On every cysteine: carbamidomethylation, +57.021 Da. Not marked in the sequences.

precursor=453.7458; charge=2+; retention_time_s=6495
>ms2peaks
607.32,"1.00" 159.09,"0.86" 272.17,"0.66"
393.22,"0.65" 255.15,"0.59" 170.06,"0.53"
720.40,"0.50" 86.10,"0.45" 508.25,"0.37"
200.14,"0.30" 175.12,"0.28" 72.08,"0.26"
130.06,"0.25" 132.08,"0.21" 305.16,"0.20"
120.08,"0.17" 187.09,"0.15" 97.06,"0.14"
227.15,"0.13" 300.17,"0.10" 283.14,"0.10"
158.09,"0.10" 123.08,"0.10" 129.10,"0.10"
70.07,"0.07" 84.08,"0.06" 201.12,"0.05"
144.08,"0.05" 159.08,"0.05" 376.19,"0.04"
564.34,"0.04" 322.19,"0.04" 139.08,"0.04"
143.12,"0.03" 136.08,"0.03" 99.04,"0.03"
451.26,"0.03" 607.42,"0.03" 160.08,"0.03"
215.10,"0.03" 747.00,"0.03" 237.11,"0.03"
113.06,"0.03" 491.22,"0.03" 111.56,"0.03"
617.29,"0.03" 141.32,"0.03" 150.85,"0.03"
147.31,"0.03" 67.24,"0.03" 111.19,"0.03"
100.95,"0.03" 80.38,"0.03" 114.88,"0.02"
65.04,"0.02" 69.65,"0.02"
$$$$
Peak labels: y(1) (175.12) | y(2) (322.19) | y(3) (393.22) | y(4) (508.25) | y(5) (607.32) | y(6) (720.40) | b(2) (300.17) | y(1)-NH3 (158.09) | y(2)-NH3 (305.16) | y(3)-NH3 (376.19) | y(4)-NH3 (491.22) | a(2) (272.17) | internal-VD (215.10) | immonium V (72.08) | immonium L/I (86.10) | immonium F (120.08) | immonium W (159.09)
Match: WLVDAFR - confident
Formula: C44H63N11O10 | Calculated monoisotopic mass: 905.4759 Da | Backbone bonds with an ion: 6 of 6 | Precursor neutral mass: 905.477 Da | Order not fixed by the main ion series: none

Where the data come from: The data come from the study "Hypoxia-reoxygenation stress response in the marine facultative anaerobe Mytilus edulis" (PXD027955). The sample material stems from Mytilus edulis. Experimental condition: material: digestive gland mitochondria; extract: phosphoprotein enrichment; treatment: normoxic control. Protein cleavage by trypsin. Instrument of acquisition: Q Exactive.